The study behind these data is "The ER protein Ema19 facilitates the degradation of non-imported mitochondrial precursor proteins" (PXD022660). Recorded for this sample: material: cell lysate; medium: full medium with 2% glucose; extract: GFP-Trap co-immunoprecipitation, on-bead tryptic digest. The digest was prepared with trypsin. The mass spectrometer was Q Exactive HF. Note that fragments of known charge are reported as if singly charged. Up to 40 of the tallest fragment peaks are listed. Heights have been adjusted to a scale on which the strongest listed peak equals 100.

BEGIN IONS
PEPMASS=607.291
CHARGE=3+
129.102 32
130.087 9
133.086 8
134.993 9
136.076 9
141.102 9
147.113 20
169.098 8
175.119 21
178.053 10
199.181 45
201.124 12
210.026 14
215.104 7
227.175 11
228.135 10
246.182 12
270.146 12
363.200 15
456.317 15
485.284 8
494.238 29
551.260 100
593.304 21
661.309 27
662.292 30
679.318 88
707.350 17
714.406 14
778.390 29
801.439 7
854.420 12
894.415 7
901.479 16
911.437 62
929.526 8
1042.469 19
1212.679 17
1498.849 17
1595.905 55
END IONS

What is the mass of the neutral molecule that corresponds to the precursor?
In daltons, 1818.851, from (m/z − 1.00728) × 3.

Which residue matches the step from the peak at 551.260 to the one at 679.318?
Measured gap 128.058 versus residue mass 128.059: a match to glutamine (Q).

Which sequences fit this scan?
1. DLQHVNFGMVQGMSTR [0.99]

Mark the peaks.
551.260	y5
679.318	y6
911.437	b8
662.292	y6-NH3
494.238	b4
778.390	y7
661.309	y6-H2O
593.304	b5
175.119	y1
1042.469	b9
707.350	b6
363.200	y3
854.420	b7
201.124	a2
228.135	int VQ
894.415	b8-NH3

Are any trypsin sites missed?
Missed cleavages: none.